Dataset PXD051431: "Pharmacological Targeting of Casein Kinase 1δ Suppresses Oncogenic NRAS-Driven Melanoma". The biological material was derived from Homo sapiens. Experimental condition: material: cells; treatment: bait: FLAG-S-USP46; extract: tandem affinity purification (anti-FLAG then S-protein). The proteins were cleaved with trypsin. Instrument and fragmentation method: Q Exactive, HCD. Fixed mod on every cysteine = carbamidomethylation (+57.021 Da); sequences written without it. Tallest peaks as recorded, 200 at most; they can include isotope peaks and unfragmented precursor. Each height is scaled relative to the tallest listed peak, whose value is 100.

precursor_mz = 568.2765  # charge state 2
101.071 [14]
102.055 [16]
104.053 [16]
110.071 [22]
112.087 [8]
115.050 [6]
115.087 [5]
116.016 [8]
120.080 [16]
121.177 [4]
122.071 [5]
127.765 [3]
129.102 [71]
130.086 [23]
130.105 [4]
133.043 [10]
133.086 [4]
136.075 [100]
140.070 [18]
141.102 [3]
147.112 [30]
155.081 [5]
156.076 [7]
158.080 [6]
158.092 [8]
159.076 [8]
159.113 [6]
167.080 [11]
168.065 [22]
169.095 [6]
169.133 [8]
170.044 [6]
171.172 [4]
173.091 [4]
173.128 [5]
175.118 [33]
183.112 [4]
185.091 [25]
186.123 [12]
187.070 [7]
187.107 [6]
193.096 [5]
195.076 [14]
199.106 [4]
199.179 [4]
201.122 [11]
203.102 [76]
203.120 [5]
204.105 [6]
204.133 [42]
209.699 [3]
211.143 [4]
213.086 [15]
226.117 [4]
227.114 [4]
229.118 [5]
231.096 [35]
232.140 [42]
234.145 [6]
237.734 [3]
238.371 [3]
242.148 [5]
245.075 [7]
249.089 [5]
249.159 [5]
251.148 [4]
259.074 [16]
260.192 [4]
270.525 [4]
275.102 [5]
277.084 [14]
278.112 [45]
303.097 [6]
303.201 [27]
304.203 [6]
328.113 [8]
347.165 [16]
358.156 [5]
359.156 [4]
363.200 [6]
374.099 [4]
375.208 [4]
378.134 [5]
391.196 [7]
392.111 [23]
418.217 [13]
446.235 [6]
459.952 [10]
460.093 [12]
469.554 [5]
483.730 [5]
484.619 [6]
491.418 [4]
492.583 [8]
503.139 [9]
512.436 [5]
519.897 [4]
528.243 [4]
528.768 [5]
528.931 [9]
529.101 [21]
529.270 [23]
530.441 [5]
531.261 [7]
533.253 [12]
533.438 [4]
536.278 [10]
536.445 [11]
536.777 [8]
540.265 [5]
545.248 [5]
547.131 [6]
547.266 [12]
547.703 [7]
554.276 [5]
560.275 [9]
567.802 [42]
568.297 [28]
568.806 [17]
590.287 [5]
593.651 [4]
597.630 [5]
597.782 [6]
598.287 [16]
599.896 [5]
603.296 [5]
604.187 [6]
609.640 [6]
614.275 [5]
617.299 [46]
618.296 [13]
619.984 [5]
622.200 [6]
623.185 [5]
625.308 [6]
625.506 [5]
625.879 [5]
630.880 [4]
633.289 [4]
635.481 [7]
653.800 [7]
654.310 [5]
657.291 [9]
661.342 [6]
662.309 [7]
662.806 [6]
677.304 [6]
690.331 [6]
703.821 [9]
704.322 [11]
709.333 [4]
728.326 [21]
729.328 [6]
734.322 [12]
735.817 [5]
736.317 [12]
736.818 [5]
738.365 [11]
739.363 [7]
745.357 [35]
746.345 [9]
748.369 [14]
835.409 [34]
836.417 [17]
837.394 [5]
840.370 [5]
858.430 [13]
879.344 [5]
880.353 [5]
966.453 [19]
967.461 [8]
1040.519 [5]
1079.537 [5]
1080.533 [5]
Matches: {"GGYLQGNVN[Deamidated]GR": "secure, 99%"}
PTMs: deamidation on N9
Calculated mass: 1134.5418 Da
Matched intensity: 22%
Bonds covered: 9 of 10
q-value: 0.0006
Protein: Cystine/glutamate transporter (SLC7A11, Q9UPY5)
Position in protein: 13-23
Taxon: Homo sapiens
Observed mass: 1134.538 Da
Order not shown by the fragments: none
Peak labels: y1 = 175.118, y2 = 232.140, y3 = 347.165, y4 = 446.235, y5 = 560.275, y6 = 617.299, y7 = 745.357, b2 = 115.050, b3 = 278.112, b4 = 391.196, y1-NH3 = 158.092, y7-NH3 = 728.326, a4 = 363.200, Imm-Q = 101.071, Imm-R-NH3 = 112.087, Imm-Y = 136.075, y6 isotope = 618.296, y7-NH3 isotope = 729.328